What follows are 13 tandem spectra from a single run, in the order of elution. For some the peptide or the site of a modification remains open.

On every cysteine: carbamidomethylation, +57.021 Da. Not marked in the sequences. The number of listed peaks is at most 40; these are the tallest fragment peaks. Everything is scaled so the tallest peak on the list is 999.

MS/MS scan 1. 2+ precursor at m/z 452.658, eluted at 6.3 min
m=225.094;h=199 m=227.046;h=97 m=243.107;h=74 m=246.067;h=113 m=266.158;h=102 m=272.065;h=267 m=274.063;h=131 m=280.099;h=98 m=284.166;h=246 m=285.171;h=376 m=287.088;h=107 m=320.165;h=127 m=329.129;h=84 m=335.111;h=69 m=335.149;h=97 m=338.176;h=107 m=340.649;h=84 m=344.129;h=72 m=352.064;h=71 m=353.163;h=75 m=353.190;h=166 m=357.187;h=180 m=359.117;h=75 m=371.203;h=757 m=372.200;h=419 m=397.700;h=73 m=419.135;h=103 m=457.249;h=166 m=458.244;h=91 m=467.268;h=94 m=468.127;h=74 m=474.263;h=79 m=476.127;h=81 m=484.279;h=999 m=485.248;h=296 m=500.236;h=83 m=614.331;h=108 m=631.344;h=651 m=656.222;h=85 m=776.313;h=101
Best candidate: VCTDYSC
Match probability: 0.50
Lower-ranked matches: anything else 0.50
What each peak is: none made

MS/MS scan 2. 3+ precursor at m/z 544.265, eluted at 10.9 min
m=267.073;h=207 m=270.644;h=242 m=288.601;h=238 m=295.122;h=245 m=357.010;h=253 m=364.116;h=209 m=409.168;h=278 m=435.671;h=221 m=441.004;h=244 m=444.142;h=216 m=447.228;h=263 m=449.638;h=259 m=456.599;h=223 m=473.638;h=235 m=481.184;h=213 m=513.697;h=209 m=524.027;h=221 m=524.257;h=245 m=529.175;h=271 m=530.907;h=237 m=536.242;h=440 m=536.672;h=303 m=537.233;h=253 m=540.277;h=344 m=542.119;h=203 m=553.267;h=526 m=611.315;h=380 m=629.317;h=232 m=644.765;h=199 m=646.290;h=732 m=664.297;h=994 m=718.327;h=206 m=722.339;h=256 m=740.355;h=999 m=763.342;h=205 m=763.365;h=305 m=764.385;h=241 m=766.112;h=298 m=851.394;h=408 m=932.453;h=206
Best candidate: HS[Dehydrated]LESQVQEAHLDR
Match probability: 0.15
Lower-ranked matches: HSLES[Dehydrated]QVQEAHLDR 0.15; HSLE[Dehydrated]SQVQEAHLDR 0.10; anything else 0.60
The doubt is over which residue is modified.
What each peak is, assuming the first: y4++ at 270.644 | b5+ at 536.242 | y4+ at 540.277 | y5+ at 611.315 | b6-H2O+ at 646.290 | b6+ at 664.297 | y6-H2O+ at 722.339 | y6+ at 740.355 | b7+ at 763.365 | y7-NH3+ at 851.394

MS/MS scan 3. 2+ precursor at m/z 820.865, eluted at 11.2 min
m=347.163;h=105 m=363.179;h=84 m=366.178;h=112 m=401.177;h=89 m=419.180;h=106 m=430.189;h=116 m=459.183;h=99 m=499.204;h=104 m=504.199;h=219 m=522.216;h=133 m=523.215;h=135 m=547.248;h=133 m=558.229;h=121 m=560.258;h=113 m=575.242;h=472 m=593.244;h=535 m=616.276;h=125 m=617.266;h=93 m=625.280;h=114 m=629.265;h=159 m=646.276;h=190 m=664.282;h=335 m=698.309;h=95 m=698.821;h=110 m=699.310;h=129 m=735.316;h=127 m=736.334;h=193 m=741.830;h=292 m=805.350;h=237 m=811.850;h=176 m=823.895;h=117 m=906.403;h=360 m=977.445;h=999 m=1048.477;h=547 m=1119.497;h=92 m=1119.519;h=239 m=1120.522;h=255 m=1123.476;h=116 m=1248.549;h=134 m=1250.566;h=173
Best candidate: GTSFEAAATS[Dehydrated]GGTASSEK
Match probability: 0.35
Lower-ranked matches: anything else 0.65
What each peak is: y3+ at 363.179 | b5-H2O+ at 504.199 | b5+ at 522.216 | y13++ at 560.258 | b6-H2O+ at 575.242 | b6+ at 593.244 | y14-NH3++ at 616.276 | b7-H2O+ at 646.276 | b7+ at 664.282 | y15++ at 698.309 | b8+ at 735.316 | y8+ at 736.334 | y16++ at 741.830 | y9+ at 805.350 | precursor-H2O++ at 811.850 | y10+ at 906.403 | y11+ at 977.445 | y12+ at 1048.477 | y13+ at 1119.519 | y13+ isotope at 1120.522 | y14+ at 1248.549

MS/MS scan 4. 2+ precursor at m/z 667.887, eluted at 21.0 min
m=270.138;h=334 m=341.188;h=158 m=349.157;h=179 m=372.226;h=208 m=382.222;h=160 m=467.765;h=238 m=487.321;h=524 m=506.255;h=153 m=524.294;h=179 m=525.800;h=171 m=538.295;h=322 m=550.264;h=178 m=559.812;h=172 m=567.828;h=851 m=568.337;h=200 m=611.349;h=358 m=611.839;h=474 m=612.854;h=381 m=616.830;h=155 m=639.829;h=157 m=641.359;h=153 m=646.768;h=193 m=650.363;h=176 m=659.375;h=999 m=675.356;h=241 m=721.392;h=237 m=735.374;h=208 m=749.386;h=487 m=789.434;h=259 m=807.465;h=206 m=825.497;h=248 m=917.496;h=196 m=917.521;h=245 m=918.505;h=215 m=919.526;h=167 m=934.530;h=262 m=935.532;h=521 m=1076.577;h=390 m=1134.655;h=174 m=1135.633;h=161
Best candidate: LSSLQT[Dehydrated]HVVQLK
Match probability: 0.75
Lower-ranked matches: LSS[Dehydrated]LQTHVVQLK 0.10; anything else 0.15
The doubt is over which residue is modified.
What each peak is, assuming the first: b3-H2O+ at 270.138 | int QT[Dehydrated]H at 349.157 | y8++ at 467.765 | y4+ at 487.321 | b10++ at 538.295 | y10++ at 567.828 | y11++ at 611.349 | precursor-NH3++ at 659.375 | a7+ at 721.392 | b7+ at 749.386 | y8-NH3+ at 917.521 | y8+ at 934.530 | y10+ at 1134.655

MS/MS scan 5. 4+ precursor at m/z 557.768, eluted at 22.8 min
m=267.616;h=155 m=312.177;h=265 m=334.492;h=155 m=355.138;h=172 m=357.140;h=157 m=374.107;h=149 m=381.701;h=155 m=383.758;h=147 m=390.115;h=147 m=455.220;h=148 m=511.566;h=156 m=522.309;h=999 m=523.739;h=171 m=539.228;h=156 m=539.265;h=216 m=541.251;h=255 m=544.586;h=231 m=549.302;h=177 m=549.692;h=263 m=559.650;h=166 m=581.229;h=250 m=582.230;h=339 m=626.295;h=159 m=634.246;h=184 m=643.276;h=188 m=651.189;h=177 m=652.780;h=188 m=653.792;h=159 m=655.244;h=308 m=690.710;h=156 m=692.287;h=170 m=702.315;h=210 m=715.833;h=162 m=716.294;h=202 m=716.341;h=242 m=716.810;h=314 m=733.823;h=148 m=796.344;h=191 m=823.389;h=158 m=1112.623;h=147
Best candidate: no confident match

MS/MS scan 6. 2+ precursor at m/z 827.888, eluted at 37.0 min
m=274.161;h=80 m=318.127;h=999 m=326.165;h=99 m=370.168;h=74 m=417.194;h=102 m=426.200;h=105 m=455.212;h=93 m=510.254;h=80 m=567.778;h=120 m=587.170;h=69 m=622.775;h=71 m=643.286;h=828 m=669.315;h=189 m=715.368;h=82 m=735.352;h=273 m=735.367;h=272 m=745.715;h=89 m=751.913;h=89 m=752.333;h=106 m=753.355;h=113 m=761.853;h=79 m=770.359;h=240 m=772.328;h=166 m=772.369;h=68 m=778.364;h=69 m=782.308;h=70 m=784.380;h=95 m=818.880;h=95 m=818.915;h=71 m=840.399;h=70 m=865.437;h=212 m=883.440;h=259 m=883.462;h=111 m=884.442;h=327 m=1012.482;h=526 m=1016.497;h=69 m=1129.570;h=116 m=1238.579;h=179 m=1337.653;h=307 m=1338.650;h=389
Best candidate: HTSTELTIEPEVPSD
Match probability: 0.90
What each peak is: y3+ at 318.127 | y4+ at 417.194 | int EPEV at 455.212 | int PEVPS at 510.254 | y6+ at 643.286 | b6+ at 669.315 | b7+ at 770.359 | y7+ at 772.328 | precursor-H2O++ at 818.880 | b8-H2O+ at 865.437 | b8+ at 883.440 | b9+ at 1012.482 | b11+ at 1238.579 | b12+ at 1337.653 | b12+ isotope at 1338.650

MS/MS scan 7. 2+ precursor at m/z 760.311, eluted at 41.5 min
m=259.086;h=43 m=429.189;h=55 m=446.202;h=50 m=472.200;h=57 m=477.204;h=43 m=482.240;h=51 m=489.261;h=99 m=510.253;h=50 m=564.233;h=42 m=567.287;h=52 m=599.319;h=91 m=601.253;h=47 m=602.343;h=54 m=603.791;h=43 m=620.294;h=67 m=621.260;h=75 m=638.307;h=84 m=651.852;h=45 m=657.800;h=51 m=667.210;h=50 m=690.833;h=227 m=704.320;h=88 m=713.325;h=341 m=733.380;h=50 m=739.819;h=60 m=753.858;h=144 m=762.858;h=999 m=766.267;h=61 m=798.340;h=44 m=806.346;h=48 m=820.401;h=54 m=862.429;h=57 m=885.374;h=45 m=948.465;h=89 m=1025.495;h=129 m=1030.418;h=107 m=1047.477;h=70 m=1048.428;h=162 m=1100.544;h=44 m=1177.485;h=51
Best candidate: ASPSENNAGGGSPSSGSG
Match probability: 0.60
Lower-ranked matches: anything else 0.40
What each peak is: b5+ at 472.200 | b10+ at 885.374 | y13-H2O+ at 1030.418 | y13+ at 1048.428 | y14+ at 1177.485

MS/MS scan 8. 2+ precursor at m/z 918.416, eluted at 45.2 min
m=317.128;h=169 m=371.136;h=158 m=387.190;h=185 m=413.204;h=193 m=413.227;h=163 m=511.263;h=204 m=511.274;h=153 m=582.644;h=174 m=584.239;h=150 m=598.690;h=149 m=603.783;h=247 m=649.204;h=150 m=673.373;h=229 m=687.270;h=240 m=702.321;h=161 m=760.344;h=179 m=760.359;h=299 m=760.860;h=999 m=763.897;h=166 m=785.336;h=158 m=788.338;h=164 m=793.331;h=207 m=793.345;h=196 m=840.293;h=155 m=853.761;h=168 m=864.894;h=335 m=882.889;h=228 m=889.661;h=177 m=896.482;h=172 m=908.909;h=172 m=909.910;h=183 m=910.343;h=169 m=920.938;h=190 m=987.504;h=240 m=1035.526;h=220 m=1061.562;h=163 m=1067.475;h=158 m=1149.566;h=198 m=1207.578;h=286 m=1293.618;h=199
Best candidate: ANMPESGPSYEFHLTR
Match probability: 0.70
Lower-ranked matches: anything else 0.30
What each peak is: b3+ at 317.128 | y5+ at 673.373 | b7+ at 687.270 | y13++ at 760.359 | y15++ at 882.889 | precursor-NH3++ at 909.910 | y9+ at 1149.566 | y11+ at 1293.618

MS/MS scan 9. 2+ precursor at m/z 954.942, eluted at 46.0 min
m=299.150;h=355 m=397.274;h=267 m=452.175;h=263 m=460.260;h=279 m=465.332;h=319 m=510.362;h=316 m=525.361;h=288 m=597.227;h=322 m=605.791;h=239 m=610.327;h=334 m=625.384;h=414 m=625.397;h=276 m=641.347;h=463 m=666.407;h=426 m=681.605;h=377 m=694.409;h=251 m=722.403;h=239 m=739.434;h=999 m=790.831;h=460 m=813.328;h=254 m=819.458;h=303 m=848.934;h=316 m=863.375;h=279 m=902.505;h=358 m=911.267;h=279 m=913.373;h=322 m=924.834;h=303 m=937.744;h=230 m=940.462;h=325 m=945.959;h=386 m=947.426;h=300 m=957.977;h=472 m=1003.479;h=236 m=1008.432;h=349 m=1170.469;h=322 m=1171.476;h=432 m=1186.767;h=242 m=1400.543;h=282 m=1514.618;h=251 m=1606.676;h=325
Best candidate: ALVLLDNPCTEETNYR[Deamidated]
Match probability: 0.40
Lower-ranked matches: ALVLLDNPCTEETN[Deamidated]YR 0.10; anything else 0.50
The doubt is over which residue is modified.
What each peak is, assuming the first: b4+ at 397.274 | b5+ at 510.362 | b6+ at 625.397 | b7-NH3+ at 722.403 | b7+ at 739.434 | b8-NH3+ at 819.458 | y7+ at 913.373 | precursor-H2O++ at 945.959 | y9+ at 1170.469 | y9+ isotope at 1171.476

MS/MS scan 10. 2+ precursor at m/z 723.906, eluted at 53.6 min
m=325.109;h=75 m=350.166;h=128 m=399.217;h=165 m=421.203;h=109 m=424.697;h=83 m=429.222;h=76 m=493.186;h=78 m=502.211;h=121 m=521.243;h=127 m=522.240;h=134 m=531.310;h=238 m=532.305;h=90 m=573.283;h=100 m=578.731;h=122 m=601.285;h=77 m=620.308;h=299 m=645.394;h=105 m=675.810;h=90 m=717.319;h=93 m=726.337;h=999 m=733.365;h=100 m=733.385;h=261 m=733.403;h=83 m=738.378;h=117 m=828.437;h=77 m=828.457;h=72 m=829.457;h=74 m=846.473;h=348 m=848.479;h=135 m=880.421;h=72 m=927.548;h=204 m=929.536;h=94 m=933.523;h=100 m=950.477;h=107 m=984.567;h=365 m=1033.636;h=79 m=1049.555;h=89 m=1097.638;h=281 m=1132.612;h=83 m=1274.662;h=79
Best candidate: SYVLGPVSLPTSVK
Match probability: 0.90
What each peak is: b3+ at 350.166 | y5+ at 531.310 | y9+ at 927.548 | y10+ at 984.567 | y11+ at 1097.638

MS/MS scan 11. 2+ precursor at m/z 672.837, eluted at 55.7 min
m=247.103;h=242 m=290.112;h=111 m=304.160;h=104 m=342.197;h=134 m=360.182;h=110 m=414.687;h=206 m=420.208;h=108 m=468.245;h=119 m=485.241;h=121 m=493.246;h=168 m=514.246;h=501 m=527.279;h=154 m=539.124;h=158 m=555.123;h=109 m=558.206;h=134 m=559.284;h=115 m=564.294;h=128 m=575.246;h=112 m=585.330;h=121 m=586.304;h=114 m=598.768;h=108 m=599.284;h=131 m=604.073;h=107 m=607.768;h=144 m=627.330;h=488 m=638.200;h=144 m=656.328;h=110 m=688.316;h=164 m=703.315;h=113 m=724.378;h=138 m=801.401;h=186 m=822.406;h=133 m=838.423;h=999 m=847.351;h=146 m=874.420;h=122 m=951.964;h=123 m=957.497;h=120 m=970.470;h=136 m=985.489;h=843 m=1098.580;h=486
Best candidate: IPSITDPNFINN
Match probability: 0.70
Lower-ranked matches: anything else 0.30
What each peak is: y2+ at 247.103 | y3+ at 360.182 | int PSITD at 514.246 | b6+ at 627.330 | b7+ at 724.378 | b8+ at 838.423 | a9+ at 957.497 | b9+ at 985.489 | b10+ at 1098.580

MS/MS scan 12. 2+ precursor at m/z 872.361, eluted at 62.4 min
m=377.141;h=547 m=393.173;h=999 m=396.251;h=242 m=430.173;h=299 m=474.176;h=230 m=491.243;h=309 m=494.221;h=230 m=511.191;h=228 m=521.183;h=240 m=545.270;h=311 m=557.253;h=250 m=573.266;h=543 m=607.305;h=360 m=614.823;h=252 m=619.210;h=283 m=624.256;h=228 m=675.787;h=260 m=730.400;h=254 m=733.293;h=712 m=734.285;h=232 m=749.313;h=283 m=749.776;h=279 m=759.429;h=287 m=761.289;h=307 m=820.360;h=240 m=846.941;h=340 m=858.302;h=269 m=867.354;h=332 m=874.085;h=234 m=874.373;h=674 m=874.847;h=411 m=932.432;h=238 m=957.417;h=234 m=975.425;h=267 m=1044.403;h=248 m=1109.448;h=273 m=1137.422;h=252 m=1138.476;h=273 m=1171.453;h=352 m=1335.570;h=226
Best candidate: DFNPVCGTDMITYPN
Match probability: 0.90
What each peak is: b3+ at 377.141 | y3+ at 393.173 | y4+ at 494.221 | a5+ at 545.270 | b5+ at 573.266 | y5+ at 607.305 | b6+ at 733.293 | b10+ at 1137.422 | y10+ at 1171.453

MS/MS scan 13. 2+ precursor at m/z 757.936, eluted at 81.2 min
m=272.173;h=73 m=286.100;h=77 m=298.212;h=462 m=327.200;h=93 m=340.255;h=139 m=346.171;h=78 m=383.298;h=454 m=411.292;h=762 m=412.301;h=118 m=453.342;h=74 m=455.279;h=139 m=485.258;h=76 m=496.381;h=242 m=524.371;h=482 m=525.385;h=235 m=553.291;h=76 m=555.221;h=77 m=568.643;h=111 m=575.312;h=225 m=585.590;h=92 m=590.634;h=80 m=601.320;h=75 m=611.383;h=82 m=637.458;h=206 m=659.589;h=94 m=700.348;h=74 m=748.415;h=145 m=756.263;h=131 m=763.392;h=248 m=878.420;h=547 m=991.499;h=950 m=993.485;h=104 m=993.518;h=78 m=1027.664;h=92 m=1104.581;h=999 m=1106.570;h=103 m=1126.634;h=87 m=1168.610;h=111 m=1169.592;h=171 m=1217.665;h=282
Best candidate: LALLLLDSTWLEK
Match probability: 0.99
What each peak is: b3+ at 298.212 | int LLL at 340.255 | a4+ at 383.298 | b4+ at 411.292 | int LLLL at 453.342 | int LLLD at 455.279 | a5+ at 496.381 | b5+ at 524.371 | y4+ at 575.312 | b6+ at 637.458 | y6+ at 763.392 | y7+ at 878.420 | y8+ at 991.499 | y9+ at 1104.581 | b10+ at 1126.634 | y10+ at 1217.665

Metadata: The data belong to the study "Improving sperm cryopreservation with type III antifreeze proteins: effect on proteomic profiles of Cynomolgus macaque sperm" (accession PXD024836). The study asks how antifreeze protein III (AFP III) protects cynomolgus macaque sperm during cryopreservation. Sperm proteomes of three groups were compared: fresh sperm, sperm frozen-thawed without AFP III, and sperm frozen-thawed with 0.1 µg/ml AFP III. Sample conditions: organism: Macaca fascicularis; material: sperm. Digested with trypsin. Which instrument? timsTOF Pro.